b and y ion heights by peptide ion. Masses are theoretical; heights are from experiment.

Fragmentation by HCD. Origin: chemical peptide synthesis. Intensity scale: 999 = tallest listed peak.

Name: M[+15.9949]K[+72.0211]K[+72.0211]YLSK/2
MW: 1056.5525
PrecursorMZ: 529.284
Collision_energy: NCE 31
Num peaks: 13
147.113 465 y1
234.145 999 y2
347.229 271 y3
348.159 185 b2
355.708 5 y5++
455.766 37 y6++
510.292 512 y4
548.275 222 b3
710.408 475 y5
711.338 71 b4
824.422 24 b5
910.524 117 y6
911.454 21 b6

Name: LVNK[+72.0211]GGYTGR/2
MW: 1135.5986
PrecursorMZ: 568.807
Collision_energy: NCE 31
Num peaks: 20
175.119 91 y1
213.160 320 b2
232.140 72 y2
327.203 116 b3
333.188 98 y3
405.709 106 y7++
462.730 128 y8++
496.251 53 y4
512.265 19 y9++
527.319 61 b4
553.273 180 y5
584.340 5 b5
610.294 999 y6
641.362 2 b6
804.425 4 b7
810.410 250 y7
905.473 3 b8
924.453 790 y8
962.494 1 b9
1023.522 76 y9

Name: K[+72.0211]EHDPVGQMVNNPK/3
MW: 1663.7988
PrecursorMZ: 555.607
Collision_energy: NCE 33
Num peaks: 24
147.113 171 y1
244.166 381 y2
286.164 24 y5++
291.630 151 b4++
330.166 49 b2
340.156 163 b5++
351.684 21 y6++
358.208 798 y3
389.690 63 b6++
418.201 51 b7++
467.225 139 b3
472.251 462 y4
482.230 48 b8++
547.750 27 b9++
571.320 685 y5
582.252 999 b4
679.305 422 b5
702.360 812 y6
778.373 341 b6
830.419 90 y7
835.394 222 b7
887.440 440 y8
963.453 298 b8
1094.494 44 b9

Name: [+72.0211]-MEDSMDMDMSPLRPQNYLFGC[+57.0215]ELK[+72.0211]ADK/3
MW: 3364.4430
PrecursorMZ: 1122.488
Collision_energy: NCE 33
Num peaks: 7
147.113 446 y1
262.140 531 y2
333.177 830 y3
533.293 999 y4
646.377 400 y5
775.420 184 y6
992.472 122 y8

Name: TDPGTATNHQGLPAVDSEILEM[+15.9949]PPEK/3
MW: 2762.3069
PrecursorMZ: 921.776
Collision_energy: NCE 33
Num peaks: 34
147.113 121 y1
217.082 103 b2
309.152 19 y5++
371.156 20 b4
373.208 126 y3
470.261 999 y4
472.204 25 b5
543.241 19 b6
597.281 22 b12++
617.296 179 y5
652.308 23 y11++
681.326 154 b14++
730.860 27 b15++
746.339 278 y6
785.887 21 y14++
788.374 62 b16++
859.423 372 y7
896.411 24 b18++
972.507 205 y8
1009.495 24 b20++
1023.449 24 b10
1080.470 44 b11
1101.550 52 y9
1146.562 31 y21++
1188.582 98 y10
1193.555 246 b12
1225.597 21 y23++
1244.587 401 b24++
1303.609 138 y11
1361.644 180 b14
1402.677 47 y12
1473.714 25 y13
1570.767 58 y14
1575.740 24 b16

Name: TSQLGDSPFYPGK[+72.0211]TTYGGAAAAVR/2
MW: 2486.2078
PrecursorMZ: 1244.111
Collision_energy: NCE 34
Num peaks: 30
175.119 92 y1
189.087 8 b2
274.187 82 y2
317.146 50 b3
345.224 32 y3
416.262 25 y4
430.230 24 b4
487.251 9 b5
487.299 28 y5
558.336 14 y6
602.278 10 b6
615.357 29 y7
672.379 80 y8
689.310 29 b7
696.367 54 y14++
777.899 25 y15++
835.442 57 y9
899.960 16 y17++
908.425 8 b16++
933.431 13 b9
936.490 76 y10
1037.537 136 y11
1096.495 21 b10
1237.654 30 y12
1294.675 65 y13
1391.728 999 y14
1554.791 129 y15
1701.859 24 y16
1798.912 161 y17
1885.944 32 y18

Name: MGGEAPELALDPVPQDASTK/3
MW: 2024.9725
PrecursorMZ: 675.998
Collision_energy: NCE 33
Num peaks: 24
147.113 76 y1
189.069 11 b2
246.091 22 b3
248.160 21 y2
335.193 26 y3
373.688 252 y7++
375.133 38 b4
406.230 63 y4
423.222 11 y8++
446.170 81 b5
471.748 25 y9++
521.257 88 y5
621.322 20 y12++
649.315 33 y6
672.266 173 b7
746.368 999 y7
785.350 152 b8
845.436 31 y8
856.387 139 b9
942.489 381 y9
969.471 24 b10
1057.516 76 y10
1084.498 81 b11
1170.600 33 y11